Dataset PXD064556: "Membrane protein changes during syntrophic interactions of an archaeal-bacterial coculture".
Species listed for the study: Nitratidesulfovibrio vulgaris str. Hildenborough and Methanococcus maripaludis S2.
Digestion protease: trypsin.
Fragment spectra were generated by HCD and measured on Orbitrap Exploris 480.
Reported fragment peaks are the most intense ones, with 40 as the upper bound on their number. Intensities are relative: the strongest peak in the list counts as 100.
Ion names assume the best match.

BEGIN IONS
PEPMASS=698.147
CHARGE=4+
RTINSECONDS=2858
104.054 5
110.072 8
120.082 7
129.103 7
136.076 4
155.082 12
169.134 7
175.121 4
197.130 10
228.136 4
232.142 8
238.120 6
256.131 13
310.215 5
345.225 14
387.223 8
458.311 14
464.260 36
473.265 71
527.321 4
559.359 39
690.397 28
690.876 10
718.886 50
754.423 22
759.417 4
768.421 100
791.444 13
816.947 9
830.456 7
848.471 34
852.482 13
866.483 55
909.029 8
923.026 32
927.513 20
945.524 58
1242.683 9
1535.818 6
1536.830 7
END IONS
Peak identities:
b15(2+)	768.421
y9(2+)	473.265
y9	945.524
b17(2+)	866.483
b14(2+)	718.886
y5	559.359
y9-H2O(2+)	464.260
y8	848.471
b18(2+)	923.026
y6	690.397
y9-H2O	927.513
y4	458.311
y3	345.225
PGT internal	256.131
y7	791.444
b9-NH3	852.482
PG internal	155.082
VP internal	197.130
b12	1242.683
b16(2+)	816.947
immonium H	110.072
y2	232.142
y7-H2O(2+)	387.223
y8-H2O	830.456
VP-CO internal	169.134
PGT-H2O internal	238.120
PVL internal	310.215
immonium M	104.054
b15-H2O(2+)	759.417
b5	527.321
y1	175.121
Peptide matches: {"KGLLDAGLTEMLHGVPVLPGTMTLIGR": "very high"}
Modified residues: none
Formula: C124H213N33O35S2
Calculated mass: 2788.5343 Da
Explained intensity: 90%
Bond coverage: 15 of 26
Observed mass: 2788.559 Da